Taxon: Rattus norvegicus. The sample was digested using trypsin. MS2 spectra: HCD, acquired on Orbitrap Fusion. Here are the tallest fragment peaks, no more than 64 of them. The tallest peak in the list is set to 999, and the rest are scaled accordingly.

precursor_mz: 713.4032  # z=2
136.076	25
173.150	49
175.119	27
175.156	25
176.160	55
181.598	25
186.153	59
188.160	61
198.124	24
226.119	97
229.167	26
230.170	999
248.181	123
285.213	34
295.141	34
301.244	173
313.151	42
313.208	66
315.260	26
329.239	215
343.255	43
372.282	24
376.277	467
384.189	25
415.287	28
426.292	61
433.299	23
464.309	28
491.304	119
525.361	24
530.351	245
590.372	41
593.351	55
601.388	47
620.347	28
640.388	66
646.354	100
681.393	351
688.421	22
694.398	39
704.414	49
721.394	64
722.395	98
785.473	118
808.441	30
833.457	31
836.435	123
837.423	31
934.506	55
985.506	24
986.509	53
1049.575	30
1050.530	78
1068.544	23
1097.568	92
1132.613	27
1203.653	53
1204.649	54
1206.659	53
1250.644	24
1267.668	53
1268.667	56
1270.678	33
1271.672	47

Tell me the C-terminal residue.
It is lysine (K).

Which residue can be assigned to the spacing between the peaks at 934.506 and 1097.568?
The gap is 163.062, which matches tyrosine (Y), residue mass 163.063.

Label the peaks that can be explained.
376.277 -> y1 +K[TMT6plex], 491.304 -> y2 +D, 590.372 -> y3 +V, 704.414 -> y4 +N, 833.457 -> y5 +E, 934.506 -> y6 +T, 1097.568 -> y7 +Y, 329.239 -> b1 +[TMT6plex]-V, 593.351 -> b3 +YT, 722.395 -> b4 +E, 836.435 -> b5 +N, 1050.530 -> b7 +VD, 301.244 -> a1, 464.309 -> a2, 694.398 -> a4, 808.441 -> a5, 136.076 -> imm Y, 230.170 -> intact tag

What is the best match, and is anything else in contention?
1) [TMT6plex]-VYTENVDK[TMT6plex] (prob. 99%)

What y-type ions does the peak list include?
y1, y2, y3, y4, y5, y6 and y7.